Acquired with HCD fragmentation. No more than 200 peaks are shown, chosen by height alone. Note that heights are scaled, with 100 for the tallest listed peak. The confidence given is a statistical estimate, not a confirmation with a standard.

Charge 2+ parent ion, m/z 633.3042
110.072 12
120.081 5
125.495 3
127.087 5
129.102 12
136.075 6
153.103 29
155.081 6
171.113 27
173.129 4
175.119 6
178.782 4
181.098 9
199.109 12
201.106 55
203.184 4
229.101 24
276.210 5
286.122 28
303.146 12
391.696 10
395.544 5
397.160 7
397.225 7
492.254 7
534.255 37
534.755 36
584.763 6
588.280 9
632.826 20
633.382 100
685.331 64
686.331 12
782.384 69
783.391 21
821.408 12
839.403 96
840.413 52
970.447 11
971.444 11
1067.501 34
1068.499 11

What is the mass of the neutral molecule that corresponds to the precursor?
Mass (neutral) 1264.594 Da, computed as (m/z − 1.00728) × 2.

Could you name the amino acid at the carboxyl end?
That is phenylalanine (F).

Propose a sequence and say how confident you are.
{"PTPMGPPPTSHF": "99%"}

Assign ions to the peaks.
ion	m/z
imm H	110.072
imm F	120.081
int(GP-28)	127.087
int(GP)	155.081
a_2	171.113
b_2-18	181.098
b_2	199.109
int(PM-28)	201.106
int(PM)	229.101
int(PMG)	286.122
y_2	303.146
y_7^2	391.696
y_10^2	534.255
y_10^2 iso1	534.755
y_5	588.280
y_6	685.331
y_6 iso1	686.331
y_7	782.384
y_7 iso1	783.391
y_8	839.403
y_8 iso1	840.413
y_9	970.447
y_9 iso1	971.444
y_10	1067.501
y_10 iso1	1068.499